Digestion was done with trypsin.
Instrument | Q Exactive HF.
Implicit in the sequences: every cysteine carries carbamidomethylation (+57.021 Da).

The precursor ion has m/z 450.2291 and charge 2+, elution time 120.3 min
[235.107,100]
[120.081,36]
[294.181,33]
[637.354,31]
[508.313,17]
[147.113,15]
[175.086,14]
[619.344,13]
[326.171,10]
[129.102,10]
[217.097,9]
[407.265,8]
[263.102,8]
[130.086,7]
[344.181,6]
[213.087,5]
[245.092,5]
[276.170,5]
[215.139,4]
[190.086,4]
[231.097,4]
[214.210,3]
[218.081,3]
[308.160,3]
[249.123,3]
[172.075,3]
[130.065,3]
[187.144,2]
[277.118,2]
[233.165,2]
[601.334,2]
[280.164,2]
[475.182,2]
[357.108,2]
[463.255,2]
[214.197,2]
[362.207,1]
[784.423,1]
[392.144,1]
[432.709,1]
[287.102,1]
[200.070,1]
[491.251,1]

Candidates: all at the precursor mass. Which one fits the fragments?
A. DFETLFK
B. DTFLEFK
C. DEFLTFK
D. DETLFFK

The answer is A. Matched b and y ions stand at 8 for A, 3 for B, 5 for C and 3 for D.

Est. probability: 0.99
Assigned peaks:
- y1 +K, 147.113
- y2 +F, 294.181
- y3 +L, 407.265
- y4 +T, 508.313
- y5 +E, 637.354
- y6 +F, 784.423
- b2 +DF, 263.102
- b3 +E, 392.144
- y1-H2O, 129.102
- y1-NH3, 130.086
- y2-H2O, 276.170
- y5-H2O, 619.344
- b2-H2O, 245.092
- b4-H2O, 475.182
- a2, 235.107
- int(TL-CO), 187.144
- int(ET-H2O), 213.087
- int(TL), 215.139
- int(ET), 231.097
- int(FE-CO), 249.123
- int(FE), 277.118
- int(ETL-H2O), 326.171
- int(ETL), 344.181
- int(TLF), 362.207
- int(FETL), 491.251
- imm F, 120.081